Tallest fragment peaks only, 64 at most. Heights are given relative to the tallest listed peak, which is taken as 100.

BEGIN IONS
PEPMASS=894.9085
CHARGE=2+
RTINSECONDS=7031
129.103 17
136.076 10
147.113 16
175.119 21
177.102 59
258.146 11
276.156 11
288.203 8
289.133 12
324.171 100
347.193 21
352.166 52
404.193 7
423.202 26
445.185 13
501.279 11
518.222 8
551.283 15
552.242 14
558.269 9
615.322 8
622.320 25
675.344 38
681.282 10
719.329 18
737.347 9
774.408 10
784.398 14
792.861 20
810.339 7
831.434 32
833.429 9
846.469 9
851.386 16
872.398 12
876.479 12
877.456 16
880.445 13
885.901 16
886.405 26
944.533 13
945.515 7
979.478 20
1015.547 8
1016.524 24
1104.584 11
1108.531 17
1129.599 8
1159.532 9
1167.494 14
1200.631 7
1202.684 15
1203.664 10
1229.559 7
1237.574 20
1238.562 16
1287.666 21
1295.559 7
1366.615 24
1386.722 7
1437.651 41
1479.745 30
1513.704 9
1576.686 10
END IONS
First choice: (+57.02)-FFAEEEKNDAGFAEK (confidence 80%); or other (confidence 20%)
Annotated peaks: 147.113 (y1) | 276.156 (y2) | 347.193 (y3) | 551.283 (y5) | 622.320 (y6) | 737.347 (y7) | 851.386 (y8) | 979.478 (y9) | 1108.531 (y10) | 1237.574 (y11) | 1366.615 (y12) | 1437.651 (y13) | 719.329 (y13 2+) | 792.861 (y14 2+) | 352.166 (b2) | 423.202 (b3) | 552.242 (b4) | 681.282 (b5) | 810.339 (b6) | 1167.494 (b9) | 1295.559 (b11) | 129.103 (y1-H2O) | 258.146 (y2-H2O) | 518.222 (b8-NH3 2+) | 177.102 (a1) | 324.171 (a2) | 885.901 (prec-H2O 2+) | 886.405 (prec-NH3 2+)

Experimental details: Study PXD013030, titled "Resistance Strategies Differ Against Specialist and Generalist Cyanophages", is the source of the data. The sample: organism: Synechococcus; treatment: cyanophage infection. Digestion: trypsin. Spectra from Q Exactive, fragmentation method HCD.